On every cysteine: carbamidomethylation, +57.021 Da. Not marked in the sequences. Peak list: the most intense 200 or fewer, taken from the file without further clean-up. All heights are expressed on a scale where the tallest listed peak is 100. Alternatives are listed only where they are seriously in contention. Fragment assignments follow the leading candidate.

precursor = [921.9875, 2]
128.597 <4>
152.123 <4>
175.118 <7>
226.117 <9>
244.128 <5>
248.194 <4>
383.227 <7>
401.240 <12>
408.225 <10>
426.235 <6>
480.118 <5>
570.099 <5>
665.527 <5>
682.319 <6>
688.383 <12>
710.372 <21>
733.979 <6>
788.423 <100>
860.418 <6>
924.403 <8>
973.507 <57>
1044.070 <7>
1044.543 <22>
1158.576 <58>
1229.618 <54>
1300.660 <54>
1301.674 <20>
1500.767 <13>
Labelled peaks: 175.118 y1 +R, 788.423 y8, 973.507 y10 +GQ, 1044.543 y11 +A, 1158.576 y12 +N, 1229.618 y13 +A, 1300.660 y14 +A, 1500.767 y16 +SI, 244.128 b3 +VSG, 226.117 b3-18, 1301.674 y14 iso1
Call: VSGVSIAANAGQPGSASTIR (strong, 90%)
Chemical formula: C76H131N25O28
Calculated mass: 1841.9595 Da
Precursor error: +0.5 ppm
Explained intensity: 76%
Backbone bonds with an ion: 9 of 19
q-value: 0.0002
Source protein: TonB-linked outer membrane protein, SusC/RagA family (SAMN05444388_101374, A0A1M5GE35)
Protein's organism: Flavobacterium johnsoniae
Observed mass: 1841.960 Da
Stretches of unproven order: V1-G3, S5-I6, G11-Q12, P13-I19

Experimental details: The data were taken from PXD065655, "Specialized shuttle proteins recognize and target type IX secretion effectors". The sample analysed here came from Flavobacterium johnsoniae. Experimental condition: strain: CJ1827 (streptomycin-resistant derivative of ATCC 17061); material: cell lysate; medium: Casitone Yeast Extract (CYE); extract: anti-GFP co-immunoprecipitation after DSSO cross-linking. Proteins were subjected to digestion with trypsin. Spectra from Q Exactive Plus. Where isotope peaks gave a fragment's charge, it was converted to its singly charged m/z.